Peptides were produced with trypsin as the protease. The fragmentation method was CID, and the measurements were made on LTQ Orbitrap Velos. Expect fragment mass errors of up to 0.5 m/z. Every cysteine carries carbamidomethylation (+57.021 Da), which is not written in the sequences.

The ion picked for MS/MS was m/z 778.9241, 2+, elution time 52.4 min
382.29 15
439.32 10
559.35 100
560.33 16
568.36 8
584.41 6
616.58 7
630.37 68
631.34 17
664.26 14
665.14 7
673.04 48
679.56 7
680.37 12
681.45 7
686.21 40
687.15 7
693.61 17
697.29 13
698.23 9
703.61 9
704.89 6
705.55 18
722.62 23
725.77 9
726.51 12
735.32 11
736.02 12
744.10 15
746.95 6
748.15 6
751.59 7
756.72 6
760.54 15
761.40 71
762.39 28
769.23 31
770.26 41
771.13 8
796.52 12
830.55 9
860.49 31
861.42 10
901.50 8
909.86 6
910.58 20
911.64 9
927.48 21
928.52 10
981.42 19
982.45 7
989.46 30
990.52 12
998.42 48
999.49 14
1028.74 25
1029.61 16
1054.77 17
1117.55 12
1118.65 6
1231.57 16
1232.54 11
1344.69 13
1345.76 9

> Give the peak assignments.
y5+ = 559.35, y5+ isotope = 560.33, b5+ = 568.36, y11++ = 616.58, y6+ = 630.37, y6+ isotope = 631.34, y12++ = 673.04, b6-H2O+ = 679.56, b6-NH3+ = 680.37, b6-NH3+ isotope = 681.45, b6+ = 697.29, y13++ = 722.62, y7+ = 761.40, y7+ isotope = 762.39, parent-H2O++ = 770.26, b7+ = 796.52, y8+ = 860.49, y8+ isotope = 861.42, b8+ = 927.48, b8+ isotope = 928.52, b9-NH3+ = 981.42, b9-NH3+ isotope = 982.45, y9+ = 989.46, y9+ isotope = 990.52, b9+ = 998.42, b9+ isotope = 999.49, y10+ = 1117.55, y10+ isotope = 1118.65, y11+ = 1231.57, y11+ isotope = 1232.54, y12+ = 1344.69, y12+ isotope = 1345.76

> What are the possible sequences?
IVLNQEVMAPDSIK (prob. 0.99)

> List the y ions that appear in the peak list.
y5, y6, y7, y8, y9, y10, y11, y12 and y13.

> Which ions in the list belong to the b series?
b5, b6, b7, b8 and b9.

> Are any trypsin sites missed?
There are none.

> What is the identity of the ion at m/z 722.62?
m/z 722.62: y13++, the last 13 residues (VLNQEVMAPDSIK), charge 2+.